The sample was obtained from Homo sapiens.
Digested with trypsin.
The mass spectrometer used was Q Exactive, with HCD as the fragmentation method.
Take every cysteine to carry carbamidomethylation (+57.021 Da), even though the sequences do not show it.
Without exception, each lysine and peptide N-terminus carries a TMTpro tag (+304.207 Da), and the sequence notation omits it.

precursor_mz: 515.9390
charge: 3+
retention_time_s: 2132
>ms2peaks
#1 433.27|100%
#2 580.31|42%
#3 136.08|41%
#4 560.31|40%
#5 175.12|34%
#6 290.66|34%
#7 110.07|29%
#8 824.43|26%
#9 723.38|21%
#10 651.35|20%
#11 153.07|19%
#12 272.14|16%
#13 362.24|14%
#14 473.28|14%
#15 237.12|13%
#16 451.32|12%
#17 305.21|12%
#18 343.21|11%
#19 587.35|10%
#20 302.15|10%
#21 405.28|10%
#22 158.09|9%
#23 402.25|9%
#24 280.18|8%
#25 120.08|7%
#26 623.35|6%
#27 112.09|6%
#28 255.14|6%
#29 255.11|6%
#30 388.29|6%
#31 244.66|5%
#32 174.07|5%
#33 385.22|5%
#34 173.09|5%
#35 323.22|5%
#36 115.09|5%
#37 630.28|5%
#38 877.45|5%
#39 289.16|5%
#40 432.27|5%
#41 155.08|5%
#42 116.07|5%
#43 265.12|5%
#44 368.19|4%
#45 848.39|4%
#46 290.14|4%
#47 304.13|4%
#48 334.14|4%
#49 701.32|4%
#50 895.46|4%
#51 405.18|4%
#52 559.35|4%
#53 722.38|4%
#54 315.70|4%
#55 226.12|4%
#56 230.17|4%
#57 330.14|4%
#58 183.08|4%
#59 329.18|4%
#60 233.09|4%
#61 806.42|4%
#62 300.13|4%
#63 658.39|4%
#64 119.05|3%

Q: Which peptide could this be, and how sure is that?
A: GAM[Oxidation]AATYSALNR
Confidence in the match: firm

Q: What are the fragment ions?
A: Imm-R-17 = 112.09; Imm-Y = 136.08; int(AT-18) = 155.08; y1-17 = 158.09; int(AT) = 173.09; y1 = 175.12; int(TY-28) = 237.12; int(TY) = 265.12; y2-17 = 272.14; y2 = 289.16; whole tag = 305.21; b1 = 362.24; y3-17 = 385.22; y3 = 402.25; a2 = 405.28; b2 = 433.27; y4 = 473.28; y5 = 560.31; b3 = 580.31; b4-64 = 587.35; a4 = 623.35; b4 = 651.35; b5-64 = 658.39; b5 = 722.38; y6 = 723.38; y7-18 = 806.42; y7 = 824.43; y8-18 = 877.45; y8 = 895.46